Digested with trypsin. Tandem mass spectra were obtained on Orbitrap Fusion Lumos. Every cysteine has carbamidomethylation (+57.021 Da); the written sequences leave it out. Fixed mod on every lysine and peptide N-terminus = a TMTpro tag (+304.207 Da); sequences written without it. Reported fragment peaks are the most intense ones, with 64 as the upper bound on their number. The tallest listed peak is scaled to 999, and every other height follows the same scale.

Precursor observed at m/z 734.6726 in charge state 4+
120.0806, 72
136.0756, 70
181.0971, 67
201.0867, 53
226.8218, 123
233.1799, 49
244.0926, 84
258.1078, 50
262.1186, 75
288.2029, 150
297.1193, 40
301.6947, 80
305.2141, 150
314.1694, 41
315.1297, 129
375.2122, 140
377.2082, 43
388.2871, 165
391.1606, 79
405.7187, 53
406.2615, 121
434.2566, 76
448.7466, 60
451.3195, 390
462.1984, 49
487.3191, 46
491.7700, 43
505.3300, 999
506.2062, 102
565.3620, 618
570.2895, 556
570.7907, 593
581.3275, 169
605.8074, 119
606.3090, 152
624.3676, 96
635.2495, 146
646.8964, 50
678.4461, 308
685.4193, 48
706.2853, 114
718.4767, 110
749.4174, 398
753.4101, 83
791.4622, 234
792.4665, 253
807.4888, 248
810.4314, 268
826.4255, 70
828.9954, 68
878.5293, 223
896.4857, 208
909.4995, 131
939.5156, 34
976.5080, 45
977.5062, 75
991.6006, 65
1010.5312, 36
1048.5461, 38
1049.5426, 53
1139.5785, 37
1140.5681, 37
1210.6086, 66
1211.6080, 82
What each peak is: 451.3195 y1+ +K, 718.4767 y4+ +AT(-h2o)L, 828.9954 y9++, 624.3676 b3+ +FTA, 753.4101 b4+ +E, 810.4314 b5+ +G, 909.4995 b6+ +V, 120.0806 imm(F), 136.0756 imm(Y), 305.2141 tag ion
Best hit: FTAEGVQEIDYKDIAT(-h2o)LK [25%] / FTAEGVQEID(-h2o)YKDIATLK [5%] / FTAEGVQEIDYKD(-h2o)IATLK [5%] / anything else [65%]
Neutral mass: 2934.661 Da